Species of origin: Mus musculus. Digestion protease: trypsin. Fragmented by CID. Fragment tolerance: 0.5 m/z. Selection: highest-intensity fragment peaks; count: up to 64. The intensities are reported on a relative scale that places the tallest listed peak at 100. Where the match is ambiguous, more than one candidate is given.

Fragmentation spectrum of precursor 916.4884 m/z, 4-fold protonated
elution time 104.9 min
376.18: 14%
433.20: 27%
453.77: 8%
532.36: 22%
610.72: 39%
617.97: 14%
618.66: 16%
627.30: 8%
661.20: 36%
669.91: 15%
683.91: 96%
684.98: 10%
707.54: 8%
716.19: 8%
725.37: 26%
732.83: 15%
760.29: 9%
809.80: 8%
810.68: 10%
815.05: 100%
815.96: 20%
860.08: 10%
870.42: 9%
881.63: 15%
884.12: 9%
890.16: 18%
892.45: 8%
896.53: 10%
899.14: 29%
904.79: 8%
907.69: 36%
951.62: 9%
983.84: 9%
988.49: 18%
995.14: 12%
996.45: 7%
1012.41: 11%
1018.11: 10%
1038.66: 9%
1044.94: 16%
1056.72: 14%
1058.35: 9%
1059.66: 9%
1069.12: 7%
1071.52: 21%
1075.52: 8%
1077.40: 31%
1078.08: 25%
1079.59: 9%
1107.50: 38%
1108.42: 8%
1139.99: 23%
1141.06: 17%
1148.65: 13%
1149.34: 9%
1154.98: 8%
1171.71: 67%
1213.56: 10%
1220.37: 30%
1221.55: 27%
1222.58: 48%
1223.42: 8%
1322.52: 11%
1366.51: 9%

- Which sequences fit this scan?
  {"(tmt)-LLIEHALSFLPFQDC(cam)TVQTPQGQDYVGK(tmt)": "99%"}

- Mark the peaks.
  {"376.18": "y(1)", "433.20": "y(2)", "453.77": "b(6)++", "532.36": "y(3)", "610.72": "y(9)++", "627.30": "b(9)++", "661.20": "y(10)++", "683.91": "b(10)++", "725.37": "y(11)++", "1058.35": "b(16)++", "1107.50": "b(17)++", "1149.34": "y(18)++", "1171.71": "b(18)++", "1222.58": "b(19)++", "1322.52": "y(21)++"}

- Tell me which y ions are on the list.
  y1, y2, y3, y9, y10, y11, y18 and y21.

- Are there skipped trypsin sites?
  Missed cleavages: none.